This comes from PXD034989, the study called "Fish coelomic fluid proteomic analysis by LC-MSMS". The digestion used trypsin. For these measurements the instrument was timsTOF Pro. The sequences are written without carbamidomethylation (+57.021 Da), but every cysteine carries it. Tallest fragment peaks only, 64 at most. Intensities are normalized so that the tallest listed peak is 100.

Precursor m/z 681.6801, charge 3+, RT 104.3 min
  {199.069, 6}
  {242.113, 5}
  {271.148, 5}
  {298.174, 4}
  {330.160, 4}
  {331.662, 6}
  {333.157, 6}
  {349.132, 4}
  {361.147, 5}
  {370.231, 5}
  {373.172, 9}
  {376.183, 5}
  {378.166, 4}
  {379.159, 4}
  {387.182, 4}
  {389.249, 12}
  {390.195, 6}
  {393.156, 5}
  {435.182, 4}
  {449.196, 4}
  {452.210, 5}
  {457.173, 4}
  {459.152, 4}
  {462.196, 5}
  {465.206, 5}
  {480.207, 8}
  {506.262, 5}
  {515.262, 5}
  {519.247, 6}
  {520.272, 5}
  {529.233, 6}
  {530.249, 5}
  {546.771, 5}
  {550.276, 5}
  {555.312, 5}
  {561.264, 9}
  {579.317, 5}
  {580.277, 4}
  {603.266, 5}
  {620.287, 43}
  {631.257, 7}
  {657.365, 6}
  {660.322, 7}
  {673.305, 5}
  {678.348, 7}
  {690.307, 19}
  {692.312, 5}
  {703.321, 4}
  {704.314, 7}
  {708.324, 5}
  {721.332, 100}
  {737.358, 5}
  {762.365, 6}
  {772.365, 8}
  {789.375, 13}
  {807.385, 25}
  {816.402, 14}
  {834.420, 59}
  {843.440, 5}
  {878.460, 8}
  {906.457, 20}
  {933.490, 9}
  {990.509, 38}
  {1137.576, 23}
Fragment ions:
390.195 y3
519.247 y4
620.287 y5
721.332 y6
834.420 y7
933.490 y8
990.509 y9
1137.576 y10
330.160 b3
387.182 b4
708.324 b7
807.385 b8
906.457 b9
373.172 y3-17
603.266 y5-17
703.321 y6-18
704.314 y6-17
816.402 y7-18
690.307 b7-18
789.375 b8-18
878.460 a9
379.159 int. GTGY
Best match: EVTGTGYVVFGVITTENEK (very strong)
Modifications: none; Chemical formula: C91H143N21O32; Calculated mass: 2042.0208 Da; Intensity explained: 65%; Cleavages seen: 12 of 18; Order not shown by the fragments: E1-T3, T5-Y7, N17-K19